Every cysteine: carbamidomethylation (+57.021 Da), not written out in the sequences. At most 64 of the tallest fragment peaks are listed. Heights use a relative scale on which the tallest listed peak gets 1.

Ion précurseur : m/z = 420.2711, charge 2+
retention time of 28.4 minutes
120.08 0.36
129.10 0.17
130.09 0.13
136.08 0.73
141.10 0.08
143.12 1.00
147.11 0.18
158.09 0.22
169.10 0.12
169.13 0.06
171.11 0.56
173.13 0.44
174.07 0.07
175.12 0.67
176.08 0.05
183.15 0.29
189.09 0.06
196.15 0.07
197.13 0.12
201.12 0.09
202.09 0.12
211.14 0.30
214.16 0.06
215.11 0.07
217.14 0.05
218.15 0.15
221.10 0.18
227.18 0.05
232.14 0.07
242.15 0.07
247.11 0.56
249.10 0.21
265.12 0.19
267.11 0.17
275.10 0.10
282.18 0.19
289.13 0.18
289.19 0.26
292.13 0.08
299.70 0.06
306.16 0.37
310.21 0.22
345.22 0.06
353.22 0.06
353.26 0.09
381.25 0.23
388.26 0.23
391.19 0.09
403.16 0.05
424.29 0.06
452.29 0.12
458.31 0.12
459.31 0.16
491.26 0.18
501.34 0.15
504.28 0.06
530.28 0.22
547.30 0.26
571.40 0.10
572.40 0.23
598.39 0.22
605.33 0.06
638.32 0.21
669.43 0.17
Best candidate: AVAPLVAAK
Confidence: almost certain, 99%
Mods: none; Calculated monoisotopic mass: 838.5276 Da; Mass error: +0.0 ppm; Intensity explained: 35%; Bonds covered: 7 of 8; Precursor neutral mass: 838.528 Da
Peak labels: 147.11 = y1 | 218.15 = y2 | 289.19 = y3 | 388.26 = y4 | 501.34 = y5 | 598.39 = y6 | 299.70 = y6 2+ | 669.43 = y7 | 171.11 = b2 | 242.15 = b3 | 452.29 = b5 | 129.10 = y1-H2O | 130.09 = y1-NH3 | 201.12 = y2-NH3 | 143.12 = a2 | 214.16 = a3 | 424.29 = a5 | 282.18 = internal APL | 310.21 = internal PLV | 381.25 = internal VAPL

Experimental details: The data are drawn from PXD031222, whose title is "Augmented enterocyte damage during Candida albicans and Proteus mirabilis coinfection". Species in the dataset: Candida albicans and Proteus mirabilis HI4320. Conditions of this sample: strain: HI4320; medium: KBM cell culture medium; treatment: none (unconditioned medium); time: 5 h. The protease used was trypsin. Instrument: Q Exactive HF.